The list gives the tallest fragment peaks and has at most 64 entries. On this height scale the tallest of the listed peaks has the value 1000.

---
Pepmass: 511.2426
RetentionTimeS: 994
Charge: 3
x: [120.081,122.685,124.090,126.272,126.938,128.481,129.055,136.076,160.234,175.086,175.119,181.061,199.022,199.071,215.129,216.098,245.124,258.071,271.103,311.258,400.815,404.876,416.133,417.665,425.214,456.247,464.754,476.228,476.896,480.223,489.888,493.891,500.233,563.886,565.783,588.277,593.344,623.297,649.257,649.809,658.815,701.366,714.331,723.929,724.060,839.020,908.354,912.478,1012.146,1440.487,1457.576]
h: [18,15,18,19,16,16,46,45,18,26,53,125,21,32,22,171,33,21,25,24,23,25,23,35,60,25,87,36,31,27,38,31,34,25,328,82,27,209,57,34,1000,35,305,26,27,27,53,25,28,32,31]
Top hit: SQADSDRALYYSR (99%)
Matched intensity: 69%
Protein's organism: Escherichia coli
Residues the ladder does not order: S1-Q2, S5-D6, R7-A8, Y11-S12
Peak identities: {"y11²⁺": 658.82, "y9²⁺": 565.78, "y12-NH3²⁺": 714.33, "y10²⁺": 623.30, "b2": 216.10, "y7²⁺": 464.75, "y4": 588.28, "y3": 425.21, "y1": 175.12, "immonium Y": 136.08, "y5": 701.37, "y11-H2O²⁺": 649.81, "y2-NH3": 245.12, "b2-NH3": 199.07}

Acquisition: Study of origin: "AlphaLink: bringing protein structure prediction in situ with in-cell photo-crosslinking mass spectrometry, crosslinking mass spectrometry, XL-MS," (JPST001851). Sample species: Escherichia coli. Experimental condition: run type: fraction series; strain: K12; material: cells; treatment: photo-leucine labelling and in-cell UV crosslinking; dose: 0.75 mM photo-leucine; time: 22 h growth; medium: M9 minimal medium with 0.2% glucose; extract: membrane fraction, crosslinked peptides enriched by SCX and SEC; fraction: SCX18_SEC6. Protein cleavage by trypsin. Measured on Orbitrap Fusion Lumos.